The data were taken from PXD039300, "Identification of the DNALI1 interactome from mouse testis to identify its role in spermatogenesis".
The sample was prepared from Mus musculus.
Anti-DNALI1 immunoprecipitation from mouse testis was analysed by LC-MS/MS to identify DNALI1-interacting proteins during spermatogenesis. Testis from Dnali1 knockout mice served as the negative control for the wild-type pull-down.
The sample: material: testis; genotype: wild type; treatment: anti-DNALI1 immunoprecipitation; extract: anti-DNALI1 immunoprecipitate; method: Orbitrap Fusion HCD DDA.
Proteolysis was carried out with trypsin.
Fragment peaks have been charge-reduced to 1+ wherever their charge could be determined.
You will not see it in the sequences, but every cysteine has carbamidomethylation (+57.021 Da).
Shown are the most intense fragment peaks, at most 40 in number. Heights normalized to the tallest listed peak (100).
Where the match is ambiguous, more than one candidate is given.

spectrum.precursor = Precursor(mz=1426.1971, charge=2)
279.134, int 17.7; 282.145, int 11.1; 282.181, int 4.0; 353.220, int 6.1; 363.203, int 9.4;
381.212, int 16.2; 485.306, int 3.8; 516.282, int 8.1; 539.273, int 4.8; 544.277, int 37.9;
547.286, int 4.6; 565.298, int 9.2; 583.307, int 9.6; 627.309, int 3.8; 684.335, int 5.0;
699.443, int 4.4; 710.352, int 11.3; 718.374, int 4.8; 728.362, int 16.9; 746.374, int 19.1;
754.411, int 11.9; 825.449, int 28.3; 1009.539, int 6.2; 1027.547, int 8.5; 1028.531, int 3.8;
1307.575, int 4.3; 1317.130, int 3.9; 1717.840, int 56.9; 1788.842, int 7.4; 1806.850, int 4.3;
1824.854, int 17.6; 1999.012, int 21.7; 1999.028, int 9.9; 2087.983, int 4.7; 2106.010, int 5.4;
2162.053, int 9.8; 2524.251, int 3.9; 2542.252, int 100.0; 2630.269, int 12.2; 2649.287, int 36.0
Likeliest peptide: no confident match